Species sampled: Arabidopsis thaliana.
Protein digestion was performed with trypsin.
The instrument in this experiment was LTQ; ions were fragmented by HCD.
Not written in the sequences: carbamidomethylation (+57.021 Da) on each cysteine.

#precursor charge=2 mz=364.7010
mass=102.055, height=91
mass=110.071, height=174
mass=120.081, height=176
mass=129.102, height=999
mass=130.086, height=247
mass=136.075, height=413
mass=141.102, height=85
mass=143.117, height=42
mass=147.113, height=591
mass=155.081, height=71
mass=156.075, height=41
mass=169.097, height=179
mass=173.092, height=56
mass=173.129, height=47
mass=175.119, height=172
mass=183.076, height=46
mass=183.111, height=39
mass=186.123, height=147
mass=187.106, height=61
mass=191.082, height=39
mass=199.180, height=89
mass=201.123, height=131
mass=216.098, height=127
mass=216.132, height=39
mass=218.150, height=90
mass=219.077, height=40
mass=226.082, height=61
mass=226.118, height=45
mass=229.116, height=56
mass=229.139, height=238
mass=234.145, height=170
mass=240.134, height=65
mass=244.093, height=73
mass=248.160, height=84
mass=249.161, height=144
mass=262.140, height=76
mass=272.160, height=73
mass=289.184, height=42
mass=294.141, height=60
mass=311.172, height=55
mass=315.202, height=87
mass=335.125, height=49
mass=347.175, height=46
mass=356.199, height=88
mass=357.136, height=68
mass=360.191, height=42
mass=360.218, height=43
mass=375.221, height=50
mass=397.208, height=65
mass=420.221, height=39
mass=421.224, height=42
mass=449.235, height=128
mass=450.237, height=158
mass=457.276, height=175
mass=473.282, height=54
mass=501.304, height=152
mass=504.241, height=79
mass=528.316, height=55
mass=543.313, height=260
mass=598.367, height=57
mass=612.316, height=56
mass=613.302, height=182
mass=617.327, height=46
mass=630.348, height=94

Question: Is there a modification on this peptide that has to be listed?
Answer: Negative.

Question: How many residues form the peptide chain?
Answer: The peptide is 8 residues long.

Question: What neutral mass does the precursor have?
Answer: The m/z less the proton mass (1.00728), all multiplied by 2, is 727.387 Da.

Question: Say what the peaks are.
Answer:
147.113 → y1 +K
218.150 → y2 +A
289.184 → y3 +A
360.218 → y4 +A
457.276 → y5 +P
229.139 → y5^2+
528.316 → y6 +A
129.102 → y1-H2O
130.086 → y1-NH3
201.123 → y2-NH3
272.160 → y3-NH3
183.076 → b2-H2O
102.055 → a1
173.092 → a2
240.134 → int AAP
311.172 → int AAPA

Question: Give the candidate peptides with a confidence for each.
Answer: EAAPAAAK [almost certain]

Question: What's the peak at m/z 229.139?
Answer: m/z 229.139 is due to y5^2+, that is, the last 5 residues (PAAAK), charge 2+.

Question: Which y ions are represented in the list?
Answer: y1, y2, y3, y4, y5 and y6.